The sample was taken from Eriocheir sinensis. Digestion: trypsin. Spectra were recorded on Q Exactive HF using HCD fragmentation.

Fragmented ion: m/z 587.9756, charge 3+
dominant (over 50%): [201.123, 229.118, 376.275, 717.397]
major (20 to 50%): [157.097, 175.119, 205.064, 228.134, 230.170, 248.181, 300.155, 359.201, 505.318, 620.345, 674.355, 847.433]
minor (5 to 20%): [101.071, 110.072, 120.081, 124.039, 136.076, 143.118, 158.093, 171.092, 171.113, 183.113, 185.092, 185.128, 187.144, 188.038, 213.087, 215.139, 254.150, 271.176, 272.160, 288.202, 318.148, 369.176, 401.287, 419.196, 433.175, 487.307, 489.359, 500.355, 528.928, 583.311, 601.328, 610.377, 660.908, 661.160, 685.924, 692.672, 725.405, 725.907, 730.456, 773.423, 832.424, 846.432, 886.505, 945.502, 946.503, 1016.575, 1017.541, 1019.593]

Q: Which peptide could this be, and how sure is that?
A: DLAVTLGM[+15.9949]IDPDEK[+229.1629]
Estimated confidence: 99%
Other contenders: n/a

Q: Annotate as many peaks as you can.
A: 201.123 (a2); 717.397 (y4); 229.118 (b2); 376.275 (y1); 505.318 (y2); 230.170 (intact tag); 300.155 (b3); 620.345 (y3); 359.201 (y4^2); 205.064 (internal-GM[+15.9949]); 832.424 (y5); 213.087 (internal-DP); 143.118 (internal-AV-CO); 272.160 (a3); 318.148 (internal-LGM[+15.9949]); 419.196 (internal-TLGM[+15.9949]); 433.175 (internal-GM[+15.9949]ID); 945.502 (y6); 171.113 (internal-AV); 185.128 (internal-LA); 187.144 (internal-TL-CO); 185.092 (internal-DP-CO); 215.139 (internal-TL); 487.307 (y2-H2O)